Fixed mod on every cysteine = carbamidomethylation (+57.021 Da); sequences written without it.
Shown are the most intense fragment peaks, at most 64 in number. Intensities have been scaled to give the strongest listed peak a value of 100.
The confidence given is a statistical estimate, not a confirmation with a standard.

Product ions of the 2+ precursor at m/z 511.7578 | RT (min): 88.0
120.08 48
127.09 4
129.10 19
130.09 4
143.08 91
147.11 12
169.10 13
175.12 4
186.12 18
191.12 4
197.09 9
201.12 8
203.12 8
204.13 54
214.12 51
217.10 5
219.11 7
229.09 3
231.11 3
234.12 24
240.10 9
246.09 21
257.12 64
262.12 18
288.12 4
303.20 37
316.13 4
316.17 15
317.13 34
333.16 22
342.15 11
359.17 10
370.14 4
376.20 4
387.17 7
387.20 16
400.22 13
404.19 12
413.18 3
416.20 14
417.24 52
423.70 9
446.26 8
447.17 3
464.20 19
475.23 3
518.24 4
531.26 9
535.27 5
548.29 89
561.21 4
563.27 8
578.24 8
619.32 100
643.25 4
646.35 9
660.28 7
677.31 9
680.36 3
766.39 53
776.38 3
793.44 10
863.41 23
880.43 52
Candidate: (+43.01)-VNFAMNVGK 80% / something else 20%
Fragment assignments: 120.08 (Imm-F) | 129.10 (y1-H2O) | 130.09 (y1-NH3) | 143.08 (b1) | 147.11 (y1) | 186.12 (y2-H2O) | 191.12 (int(FA-CO)) | 204.13 (y2) | 214.12 (int(NV)) | 219.11 (int(FA)) | 234.12 (int(NF-CO)) | 240.10 (b2-NH3) | 246.09 (int(MN)) | 257.12 (b2) | 262.12 (int(NF)) | 303.20 (y3) | 317.13 (int(AMN)) | 333.16 (int(NFA)) | 376.20 (a3) | 387.17 (b3-NH3) | 400.22 (y4-NH3) | 404.19 (b3) | 416.20 (int(AMNV)) | 417.24 (y4) | 464.20 (int(NFAM)) | 475.23 (b4) | 531.26 (y5-NH3) | 548.29 (y5) | 619.32 (y6) | 766.39 (y7) | 863.41 (y8-NH3) | 880.43 (y8)

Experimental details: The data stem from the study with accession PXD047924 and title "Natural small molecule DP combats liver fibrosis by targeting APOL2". The analysed material came from Homo sapiens. Sample conditions: strain: LX-2; material: hepatic stellate cells (live-cell labeling); comparison: 10 µM DP-PT probe versus no-probe control. Proteins were proteolysed with trypsin. The mass spectrometer used was Q Exactive, with HCD as the fragmentation method.